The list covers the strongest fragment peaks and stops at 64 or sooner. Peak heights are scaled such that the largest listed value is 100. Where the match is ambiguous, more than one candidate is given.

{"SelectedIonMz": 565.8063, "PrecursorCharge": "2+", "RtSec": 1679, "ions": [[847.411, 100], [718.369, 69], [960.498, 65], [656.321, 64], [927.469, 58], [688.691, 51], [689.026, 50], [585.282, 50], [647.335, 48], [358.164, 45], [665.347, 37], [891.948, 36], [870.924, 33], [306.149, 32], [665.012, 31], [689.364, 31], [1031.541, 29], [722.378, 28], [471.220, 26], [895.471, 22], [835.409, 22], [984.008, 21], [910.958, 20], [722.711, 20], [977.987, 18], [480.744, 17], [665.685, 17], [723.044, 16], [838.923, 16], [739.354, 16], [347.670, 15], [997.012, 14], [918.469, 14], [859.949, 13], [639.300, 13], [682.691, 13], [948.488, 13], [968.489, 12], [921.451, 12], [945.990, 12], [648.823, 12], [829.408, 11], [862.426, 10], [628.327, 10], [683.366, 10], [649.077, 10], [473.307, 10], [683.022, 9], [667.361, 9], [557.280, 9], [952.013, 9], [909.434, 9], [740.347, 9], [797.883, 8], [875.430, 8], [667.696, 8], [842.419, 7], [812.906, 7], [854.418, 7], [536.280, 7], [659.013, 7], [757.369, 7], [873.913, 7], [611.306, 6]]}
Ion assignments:
  647.335 y5+
  718.369 y6+ +A
  847.411 y7+ +E
  960.498 y8+ +L
  480.744 y8++
  1031.541 y9+ +A
  829.408 y7-H2O+
Interpretation: VALEAC(+71.04)VQAR
Match probability: 70%
Also possible: something else 30%

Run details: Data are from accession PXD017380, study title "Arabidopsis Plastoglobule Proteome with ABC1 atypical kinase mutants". Taxon: Arabidopsis thaliana. The sample: strain: Col-0; time: 2.5 weeks growth; medium: soil, 16 hour photoperiod. Protease: trypsin. Measured on Q Exactive.